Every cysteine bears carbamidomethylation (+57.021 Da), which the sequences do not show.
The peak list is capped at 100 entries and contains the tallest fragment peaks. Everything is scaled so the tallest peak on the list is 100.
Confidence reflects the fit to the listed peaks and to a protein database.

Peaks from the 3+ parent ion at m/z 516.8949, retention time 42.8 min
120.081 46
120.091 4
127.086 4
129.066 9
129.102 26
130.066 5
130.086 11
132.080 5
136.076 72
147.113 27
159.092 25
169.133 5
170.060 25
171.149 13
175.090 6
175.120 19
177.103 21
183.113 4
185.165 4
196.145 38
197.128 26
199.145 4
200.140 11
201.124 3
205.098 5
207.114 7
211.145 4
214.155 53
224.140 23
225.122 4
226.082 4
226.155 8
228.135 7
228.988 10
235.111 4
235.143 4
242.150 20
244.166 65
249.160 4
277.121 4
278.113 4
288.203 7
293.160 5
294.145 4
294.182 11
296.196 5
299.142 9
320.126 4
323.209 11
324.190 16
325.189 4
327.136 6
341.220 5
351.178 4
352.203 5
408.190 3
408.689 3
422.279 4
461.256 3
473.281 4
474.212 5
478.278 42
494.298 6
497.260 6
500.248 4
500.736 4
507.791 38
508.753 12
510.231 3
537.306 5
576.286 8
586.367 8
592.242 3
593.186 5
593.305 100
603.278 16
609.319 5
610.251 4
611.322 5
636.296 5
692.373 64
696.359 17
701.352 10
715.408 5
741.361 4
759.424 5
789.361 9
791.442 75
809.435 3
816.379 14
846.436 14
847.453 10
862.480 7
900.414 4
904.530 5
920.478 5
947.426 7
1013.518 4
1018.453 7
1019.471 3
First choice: GFYYAMDGFNHAR
Match probability: 0.99
Elemental formula: C71H93N19O19S | Theoretical neutral mass: 1547.6616 Da | Precursor mass error: +0.8 ppm | Bonds covered: 7 of 12 | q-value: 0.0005 | Order not fixed by the main ion series: G1-F2, G8-F9, N10-A12
Ions assigned: F immonium (120.081), Y immonium (136.076), y1 (175.120), a2 (177.103), b2 (205.098), y6^2 (351.178), y7^2 (408.689), y8^2 (474.212), y4 (497.260), y6 (701.352), y7 (816.379), y8 (947.426), y9 (1018.453)

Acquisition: Recorded for this sample: organism: Metallosphaera javensis and Candidatus Micrarchaeota ARM-1; material: whole cells; treatment: co-culture with symbiont ARM-1. For digestion, trypsin was used. The instrument was Orbitrap Exploris 480, and the fragmentation method was HCD.